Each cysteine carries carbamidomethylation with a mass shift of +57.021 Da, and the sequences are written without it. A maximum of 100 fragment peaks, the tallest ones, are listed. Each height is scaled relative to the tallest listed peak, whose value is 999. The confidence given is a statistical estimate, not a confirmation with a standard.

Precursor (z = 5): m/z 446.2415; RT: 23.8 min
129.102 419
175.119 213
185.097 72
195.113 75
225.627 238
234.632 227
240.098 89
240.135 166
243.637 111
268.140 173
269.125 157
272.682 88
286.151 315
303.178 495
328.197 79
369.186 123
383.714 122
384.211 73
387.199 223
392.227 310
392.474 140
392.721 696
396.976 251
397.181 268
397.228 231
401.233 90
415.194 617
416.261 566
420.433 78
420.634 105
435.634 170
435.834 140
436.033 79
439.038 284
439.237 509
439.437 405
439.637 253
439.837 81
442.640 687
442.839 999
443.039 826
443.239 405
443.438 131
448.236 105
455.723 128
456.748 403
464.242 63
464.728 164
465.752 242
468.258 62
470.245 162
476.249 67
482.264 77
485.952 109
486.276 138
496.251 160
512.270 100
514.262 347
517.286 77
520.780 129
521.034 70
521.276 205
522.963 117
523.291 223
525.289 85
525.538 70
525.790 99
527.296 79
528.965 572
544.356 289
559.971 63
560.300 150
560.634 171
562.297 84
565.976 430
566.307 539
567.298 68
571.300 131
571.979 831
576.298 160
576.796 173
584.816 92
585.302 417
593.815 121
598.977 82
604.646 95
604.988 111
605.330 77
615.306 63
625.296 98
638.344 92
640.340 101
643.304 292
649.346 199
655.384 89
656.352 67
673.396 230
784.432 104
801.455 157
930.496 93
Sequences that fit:
  KRMSPKPELTEEQKQEIR - fairly confident
Molecular formula: C94H163N29O31S
Precursor error: -3.6 ppm
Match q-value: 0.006
Fragment assignments: y1 at 175.119, y5 at 673.396, y6 at 801.455, y6²⁺ at 401.233, y7 at 930.496, y7²⁺ at 465.752, y15³⁺ at 604.646, b11²⁺ at 649.346, b12³⁺ at 476.249, y4-H2O at 527.296, y5-H2O at 655.384, y5-H2O²⁺ at 328.197, y6-NH3 at 784.432, y6-H2O²⁺ at 392.227, y6-NH3²⁺ at 392.721, y7-H2O²⁺ at 456.748, b9-NH3²⁺ at 525.790, b11-H2O²⁺ at 640.340, parent-H2O⁵⁺ at 442.640, parent-NH3⁵⁺ at 442.839, int EQKQ at 514.262, parent-NH3⁵⁺+i at 443.039, parent-NH3⁵⁺+2i at 443.239, parent-NH3⁵⁺+3i at 443.438

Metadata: Taxonomy: Homo sapiens. Sample conditions: strain: HAP1; material: cells; genotype: ADO knockout, transfected with JUNB-FLAG plasmid; health: chronic myelogenous leukemia derived cell line; treatment: non-targeting control siRNA; dose: 25 nM siRNA; medium: IMDM; extract: JUNB-FLAG immunoprecipitation (Flag-Trap), Arg-C digest. Recorded with HCD fragmentation (instrument: Orbitrap Eclipse).